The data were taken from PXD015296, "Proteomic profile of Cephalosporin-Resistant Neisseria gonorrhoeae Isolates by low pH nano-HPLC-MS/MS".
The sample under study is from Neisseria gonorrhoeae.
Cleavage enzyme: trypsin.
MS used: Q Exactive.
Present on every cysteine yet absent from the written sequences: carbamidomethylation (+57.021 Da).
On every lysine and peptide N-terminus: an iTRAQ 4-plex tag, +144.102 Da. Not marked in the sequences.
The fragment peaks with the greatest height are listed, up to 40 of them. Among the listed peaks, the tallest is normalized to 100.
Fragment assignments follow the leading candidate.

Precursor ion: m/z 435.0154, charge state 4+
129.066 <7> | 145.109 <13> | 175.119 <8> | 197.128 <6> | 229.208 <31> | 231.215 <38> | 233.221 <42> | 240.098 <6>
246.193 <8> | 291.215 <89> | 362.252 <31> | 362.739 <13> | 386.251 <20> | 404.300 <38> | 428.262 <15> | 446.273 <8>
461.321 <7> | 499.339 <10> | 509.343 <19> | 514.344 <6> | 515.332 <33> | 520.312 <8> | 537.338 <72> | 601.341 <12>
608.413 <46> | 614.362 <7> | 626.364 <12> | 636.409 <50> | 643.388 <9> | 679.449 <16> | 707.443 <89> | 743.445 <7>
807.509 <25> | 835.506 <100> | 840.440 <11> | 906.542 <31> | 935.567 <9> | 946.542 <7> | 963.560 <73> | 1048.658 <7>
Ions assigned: 129.07 = int. AG | 145.11 = cleaved tag | 291.22 = y1 | 404.30 = y2 | 509.34 = a3 | 514.34 = y3-H2O | 515.33 = y3-NH3 | 520.31 = b3-NH3 | 537.34 = b3 | 608.41 = a4 | 636.41 = b4 | 643.39 = y4-H2O | 679.45 = a5 | 707.44 = b5 | 807.51 = a6 | 835.51 = b6 | 906.54 = b7 | 935.57 = a8 | 946.54 = b8-NH3 | 963.56 = b8
Interpretation: RVHVAQAGLEQLK
Probability correct: 99%
Close rivals: none in contention
Modified residues: only the fixed ones
Formula: C71[13C]6H133N23[15N]2O20
Monoisotopic mass: 1736.0301 Da
Precursor error: +1.4 ppm
Intensity explained: 71%
Bond coverage: 8 of 12
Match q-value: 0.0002